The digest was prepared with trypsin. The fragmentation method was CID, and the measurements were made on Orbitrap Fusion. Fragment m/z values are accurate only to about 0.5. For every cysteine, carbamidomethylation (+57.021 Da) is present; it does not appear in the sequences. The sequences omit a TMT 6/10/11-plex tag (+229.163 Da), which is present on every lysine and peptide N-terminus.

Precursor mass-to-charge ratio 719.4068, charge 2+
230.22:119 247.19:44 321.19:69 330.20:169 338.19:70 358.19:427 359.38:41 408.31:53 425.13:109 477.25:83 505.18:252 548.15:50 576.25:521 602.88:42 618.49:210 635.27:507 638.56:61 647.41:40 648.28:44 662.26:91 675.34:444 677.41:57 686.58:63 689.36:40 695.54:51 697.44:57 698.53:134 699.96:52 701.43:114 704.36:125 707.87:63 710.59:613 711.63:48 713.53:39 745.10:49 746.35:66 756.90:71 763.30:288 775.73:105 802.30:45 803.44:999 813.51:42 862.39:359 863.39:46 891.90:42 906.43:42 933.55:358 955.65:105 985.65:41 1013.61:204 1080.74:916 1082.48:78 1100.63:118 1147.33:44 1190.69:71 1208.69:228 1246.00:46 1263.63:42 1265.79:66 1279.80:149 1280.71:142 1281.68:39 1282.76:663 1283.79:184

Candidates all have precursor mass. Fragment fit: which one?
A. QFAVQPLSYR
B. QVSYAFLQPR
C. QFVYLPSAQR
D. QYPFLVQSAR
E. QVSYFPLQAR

Option: A; peptide: QFAVQPLSYR.

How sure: very strong, 99%
Peaks accounted for: y2-NH3 at 321.19, a1 at 330.20, y2 at 338.19, b1 at 358.19, b1 isotope at 359.38, y3 at 425.13, a2 at 477.25, b2 at 505.18, b3 at 576.25, y5 at 635.27, a4 at 647.41, b4 at 675.34, prec-H2O++ at 710.59, y6-NH3 at 746.35, y6 at 763.30, b5 at 803.44, y7 at 862.39, y7 isotope at 863.39, y8 at 933.55, b7 at 1013.61, y9 at 1080.74, b8-H2O at 1082.48, b8 at 1100.63, b9 at 1263.63